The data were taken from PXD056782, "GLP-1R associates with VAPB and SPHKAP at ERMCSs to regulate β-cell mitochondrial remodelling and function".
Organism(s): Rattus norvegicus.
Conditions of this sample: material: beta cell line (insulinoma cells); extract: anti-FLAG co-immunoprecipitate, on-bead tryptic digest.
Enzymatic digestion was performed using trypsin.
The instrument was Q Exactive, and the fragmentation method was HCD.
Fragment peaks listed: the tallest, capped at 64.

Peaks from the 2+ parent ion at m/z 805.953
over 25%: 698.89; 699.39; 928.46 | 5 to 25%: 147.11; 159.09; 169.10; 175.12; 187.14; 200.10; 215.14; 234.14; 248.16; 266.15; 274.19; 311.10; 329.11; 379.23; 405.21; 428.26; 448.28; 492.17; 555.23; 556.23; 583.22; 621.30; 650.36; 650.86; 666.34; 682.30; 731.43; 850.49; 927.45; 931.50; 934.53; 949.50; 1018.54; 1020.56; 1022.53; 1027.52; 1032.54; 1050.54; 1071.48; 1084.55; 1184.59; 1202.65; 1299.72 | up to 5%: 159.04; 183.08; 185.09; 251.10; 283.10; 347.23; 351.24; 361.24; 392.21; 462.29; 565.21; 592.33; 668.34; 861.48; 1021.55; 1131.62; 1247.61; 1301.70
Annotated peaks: 147.11 y1 +K, 234.14 y2 +S, 347.23 y3 +L, 448.28 y4 +T, 731.43 y7 +PSV, 931.50 y9 +AE, 1018.54 y10 +S, 1131.62 y11 +I, 1202.65 y12 +A, 1299.72 y13 +P, 650.36 y13++, 698.89 y14++ +P, 215.14 b2 +TL, 187.14 a2, 266.15 int. PPA, 379.23 int. LPPA, 699.39 y14++ M+1
ID: TLPPAISAEPSVTLSK (confidence 99%)
PTMs: none
Formula: C72H123N17O24
Monoisotopic mass: 1609.8927 Da
Share of listed intensity explained: 47%
Backbone bonds with an ion: 11 of 15
Neutral mass: 1609.891 Da
Order not fixed by the main ion series: T1-L2, A8-E9, P10-V12